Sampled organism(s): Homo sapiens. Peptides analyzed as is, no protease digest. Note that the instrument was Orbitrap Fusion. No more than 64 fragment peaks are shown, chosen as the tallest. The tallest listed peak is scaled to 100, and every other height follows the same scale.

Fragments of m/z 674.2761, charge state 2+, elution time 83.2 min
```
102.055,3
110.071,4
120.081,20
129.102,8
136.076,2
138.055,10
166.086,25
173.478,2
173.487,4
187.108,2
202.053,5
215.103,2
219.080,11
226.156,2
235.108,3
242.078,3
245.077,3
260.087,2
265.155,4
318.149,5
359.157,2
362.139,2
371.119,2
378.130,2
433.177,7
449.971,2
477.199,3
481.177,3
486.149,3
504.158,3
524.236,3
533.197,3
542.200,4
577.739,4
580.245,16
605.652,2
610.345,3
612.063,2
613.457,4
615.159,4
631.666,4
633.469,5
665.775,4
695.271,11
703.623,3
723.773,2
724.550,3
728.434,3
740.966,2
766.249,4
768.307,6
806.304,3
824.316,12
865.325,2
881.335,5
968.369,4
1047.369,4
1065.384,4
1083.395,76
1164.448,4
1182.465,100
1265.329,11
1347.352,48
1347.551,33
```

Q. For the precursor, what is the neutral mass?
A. The neutral mass is 1346.538 Da, from (m/z − 1.00728) × 2.

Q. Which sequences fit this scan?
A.
  AM(ox)VDFDEGSDVF (firm)

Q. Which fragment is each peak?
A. 166.086 y1 | 265.155 y2 | 524.236 y5 | 768.307 y7 | 219.080 b2 | 318.149 b3 | 433.177 b4 | 580.245 b5 | 695.271 b6 | 824.316 b7 | 881.335 b8 | 968.369 b9 | 1083.395 b10 | 1182.465 b11 | 806.304 b7-H2O | 1065.384 b10-H2O | 1164.448 b11-H2O | 1347.551 precursor | 187.108 int. VD-CO | 215.103 int. VD | 242.078 int. GSD-H2O | 245.077 int. DE | 260.087 int. GSD | 359.157 int. GSDV | 362.139 int. M(ox)VD | 378.130 int. DFD | 477.199 int. VDFD | 102.055 imm E | 120.081 imm F

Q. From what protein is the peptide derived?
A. Dolichyl-diphosphooligosaccharide--protein glycosyltransferase subunit MAGT1 (MAGT1, Q9H0U3), residues 117 to 128.